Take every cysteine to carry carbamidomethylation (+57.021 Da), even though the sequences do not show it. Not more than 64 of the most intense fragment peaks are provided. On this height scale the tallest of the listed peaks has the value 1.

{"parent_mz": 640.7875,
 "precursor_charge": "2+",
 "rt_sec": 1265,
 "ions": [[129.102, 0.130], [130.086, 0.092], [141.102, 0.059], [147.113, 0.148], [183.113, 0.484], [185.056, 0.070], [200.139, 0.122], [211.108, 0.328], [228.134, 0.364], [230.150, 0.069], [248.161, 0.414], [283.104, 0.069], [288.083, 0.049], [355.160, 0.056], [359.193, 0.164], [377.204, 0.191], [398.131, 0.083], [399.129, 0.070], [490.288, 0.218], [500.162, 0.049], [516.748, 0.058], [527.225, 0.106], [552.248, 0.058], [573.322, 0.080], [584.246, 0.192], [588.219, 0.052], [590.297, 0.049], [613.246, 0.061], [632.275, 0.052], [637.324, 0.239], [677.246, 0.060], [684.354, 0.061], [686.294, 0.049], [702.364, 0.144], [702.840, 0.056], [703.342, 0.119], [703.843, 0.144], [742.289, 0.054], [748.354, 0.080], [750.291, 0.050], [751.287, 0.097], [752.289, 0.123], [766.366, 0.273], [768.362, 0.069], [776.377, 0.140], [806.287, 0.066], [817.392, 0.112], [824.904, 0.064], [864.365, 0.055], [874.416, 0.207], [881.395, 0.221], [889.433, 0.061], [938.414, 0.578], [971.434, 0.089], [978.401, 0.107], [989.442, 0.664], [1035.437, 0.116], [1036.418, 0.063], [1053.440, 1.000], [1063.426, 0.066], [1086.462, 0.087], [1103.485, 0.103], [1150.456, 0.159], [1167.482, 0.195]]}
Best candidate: LNN(deam)GDEM(ox)LETK (high)
Calculated monoisotopic mass: 1279.5602 Da
Mass error: +0.2 ppm
Intensity explained: 72%
Bonds covered: 10 of 10
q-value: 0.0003
Source protein: DUF21 domain-containing protein (KIW84_020221, A0A9D4Y6S5)
Location: 615-625
Neutral mass: 1279.560 Da
Peak annotations: 1053.440 y9, 989.442 y9-CH4SO, 938.414 y8, 248.161 y2, 228.134 b2, 211.108 b2-NH3, 766.366 y6, 637.324 y5, 881.395 y7, 490.288 y4, 874.416 y8-CH4SO, 1167.482 y10, 584.246 y10^2+, 377.204 y3, 359.193 y3-H2O, 1150.456 y10-NH3, 147.113 y1, 702.364 y6-CH4SO, 129.102 y1-H2O, 200.139 a2, 1035.437 y9-H2O, 817.392 y7-CH4SO, 527.225 y9^2+, 1103.485 y10-CH4SO, 130.086 y1-NH3, 573.322 y5-CH4SO, 748.354 y6-H2O, 230.150 y2-H2O, 1036.418 y9-NH3, 552.248 y10-CH4SO^2+, 864.365 y7-NH3, 632.275 precursor-NH3^2+, 288.083 int N(deam)GD

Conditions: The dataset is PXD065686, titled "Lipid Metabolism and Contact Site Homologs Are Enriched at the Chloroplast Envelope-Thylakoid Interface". The sample comes from Lathyrus oleraceus. Sample conditions: material: chloroplast membrane fraction; extract: sucrose gradient membrane fraction, in-gel tryptic digest. The protein sample was treated with trypsin for digestion. The mass spectrometer used for acquisition was Orbitrap Eclipse.